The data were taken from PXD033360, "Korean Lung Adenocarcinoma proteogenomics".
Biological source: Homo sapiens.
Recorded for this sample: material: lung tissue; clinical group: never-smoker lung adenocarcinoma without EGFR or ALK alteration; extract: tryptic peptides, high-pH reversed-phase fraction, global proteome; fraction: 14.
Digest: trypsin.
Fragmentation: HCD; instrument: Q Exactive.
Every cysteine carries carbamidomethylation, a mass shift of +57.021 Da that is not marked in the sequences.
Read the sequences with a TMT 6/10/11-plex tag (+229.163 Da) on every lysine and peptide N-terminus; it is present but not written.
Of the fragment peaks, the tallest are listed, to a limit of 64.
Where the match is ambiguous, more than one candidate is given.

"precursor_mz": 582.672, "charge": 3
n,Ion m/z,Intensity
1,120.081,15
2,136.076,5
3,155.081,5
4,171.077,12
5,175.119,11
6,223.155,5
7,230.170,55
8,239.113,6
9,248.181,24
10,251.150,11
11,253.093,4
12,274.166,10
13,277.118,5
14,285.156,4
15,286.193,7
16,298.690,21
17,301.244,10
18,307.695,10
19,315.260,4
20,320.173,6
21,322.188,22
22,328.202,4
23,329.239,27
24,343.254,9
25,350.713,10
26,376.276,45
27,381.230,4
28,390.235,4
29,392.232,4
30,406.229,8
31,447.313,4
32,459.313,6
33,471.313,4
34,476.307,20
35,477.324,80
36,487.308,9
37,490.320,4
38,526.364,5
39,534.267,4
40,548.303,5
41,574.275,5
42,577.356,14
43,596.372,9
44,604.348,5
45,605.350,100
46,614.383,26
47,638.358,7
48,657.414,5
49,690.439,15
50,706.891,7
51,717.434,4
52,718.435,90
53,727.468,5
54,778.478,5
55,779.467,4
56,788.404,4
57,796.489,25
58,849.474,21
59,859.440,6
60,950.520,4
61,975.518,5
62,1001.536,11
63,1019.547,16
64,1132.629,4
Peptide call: VFELMTS[Dehydrated]LHTK
Estimated confidence: 0.90
Modified residues: dehydration on S7
Elemental formula: C75[13C]8H134N16[15N]2O20S
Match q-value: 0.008
Protein's organism: Homo sapiens
Neutral mass: 1744.994 Da
Order taken from the database: none
Fragment matches:
376.276,y1
477.324,y2
614.383,y3
307.695,y3(2+)
727.468,y4
796.489,y5
329.239,b1
476.307,b2
605.350,b3
718.435,b4
849.474,b5
950.520,b6
1019.547,b7
1132.629,b8
459.313,y2-18
596.372,y3-18
298.690,y3-18(2+)
778.478,y5-18
779.467,y5-17
390.235,y5-17(2+)
1001.536,b7-18
301.244,a1
577.356,a3
690.439,a4
171.077,int(TS[Dehydrated])
223.155,int(LH-28)
239.113,int(HT)
251.150,int(LH)
277.118,int(FE)
320.173,int(S[Dehydrated]LH)
120.081,imm F
230.170,intact tag